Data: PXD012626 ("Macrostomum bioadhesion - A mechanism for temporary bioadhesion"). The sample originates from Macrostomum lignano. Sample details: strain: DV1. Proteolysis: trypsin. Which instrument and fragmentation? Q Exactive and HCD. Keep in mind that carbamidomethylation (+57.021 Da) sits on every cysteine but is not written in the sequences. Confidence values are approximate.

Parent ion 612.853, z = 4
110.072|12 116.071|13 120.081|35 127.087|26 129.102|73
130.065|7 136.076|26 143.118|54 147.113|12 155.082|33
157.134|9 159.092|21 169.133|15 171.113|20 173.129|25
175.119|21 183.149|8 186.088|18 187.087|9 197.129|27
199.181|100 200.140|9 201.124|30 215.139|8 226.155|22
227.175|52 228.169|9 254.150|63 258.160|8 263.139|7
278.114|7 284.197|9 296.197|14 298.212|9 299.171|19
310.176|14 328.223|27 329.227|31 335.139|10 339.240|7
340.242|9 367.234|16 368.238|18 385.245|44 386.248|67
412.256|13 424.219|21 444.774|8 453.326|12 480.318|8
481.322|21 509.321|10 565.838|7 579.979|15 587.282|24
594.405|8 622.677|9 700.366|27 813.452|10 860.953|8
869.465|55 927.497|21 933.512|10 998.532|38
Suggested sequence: GILSIVKPCNHVLEVTFPIRR
How sure: 0.90
PTMs: only the fixed ones
Molecular formula: C111H186N32O28S
Calculated monoisotopic mass: 2447.3835 Da
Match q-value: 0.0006
Observed mass: 2447.383 Da
Order not shown by the fragments: G1-I2, S4-V6, P8-V12, L13-E14, V15-R20
Fragment ions: 110.072 = immonium H, 120.081 = immonium F, 143.118 = a2, 171.113 = b2, 175.119 = y1, 284.197 = b3, 444.774 = y7²⁺, 565.838 = y9²⁺, 579.979 = y14³⁺, 622.677 = y15³⁺, 860.953 = y14-NH3²⁺, 869.465 = y14²⁺, 933.512 = y15²⁺